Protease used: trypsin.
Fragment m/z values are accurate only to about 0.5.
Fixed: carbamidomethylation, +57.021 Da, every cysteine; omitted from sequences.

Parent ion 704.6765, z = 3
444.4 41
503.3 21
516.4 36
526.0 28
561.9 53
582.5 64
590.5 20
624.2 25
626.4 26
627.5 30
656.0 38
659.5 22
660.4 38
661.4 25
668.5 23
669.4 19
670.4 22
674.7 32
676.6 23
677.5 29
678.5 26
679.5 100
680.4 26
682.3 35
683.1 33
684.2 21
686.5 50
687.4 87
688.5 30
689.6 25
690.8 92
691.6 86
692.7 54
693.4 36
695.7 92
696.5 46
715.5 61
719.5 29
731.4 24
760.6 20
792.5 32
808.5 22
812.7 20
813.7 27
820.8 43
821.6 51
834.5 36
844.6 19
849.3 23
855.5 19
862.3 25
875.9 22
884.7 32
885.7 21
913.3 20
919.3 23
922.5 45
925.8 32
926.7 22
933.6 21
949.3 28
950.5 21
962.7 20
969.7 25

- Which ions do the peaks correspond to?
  [(516.4, "y4"), (679.5, "y5 +Y"), (808.5, "y6 +E"), (922.5, "y7 +N"), (526.0, "y8++ +Q"), (582.5, "y9++ +L"), (656.0, "y10++ +F"), (792.5, "y12++ +WS"), (715.5, "b7"), (913.3, "b16++"), (969.7, "b17++ +L"), (680.4, "y5 iso1")]

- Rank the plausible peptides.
  VADSVGWSFLQNEYNNLR
P(correct): 0.99

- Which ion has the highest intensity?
  The ion observed at m/z 679.5 is y5. It represents the last 5 residues (YNNLR), charge 1+.

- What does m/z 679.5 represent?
  The ion y5 gives the peak at m/z 679.5; it corresponds to the last 5 residues (YNNLR), charge 1+.

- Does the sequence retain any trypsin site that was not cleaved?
  No missed cleavages.

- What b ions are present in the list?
  b7, b16 and b17.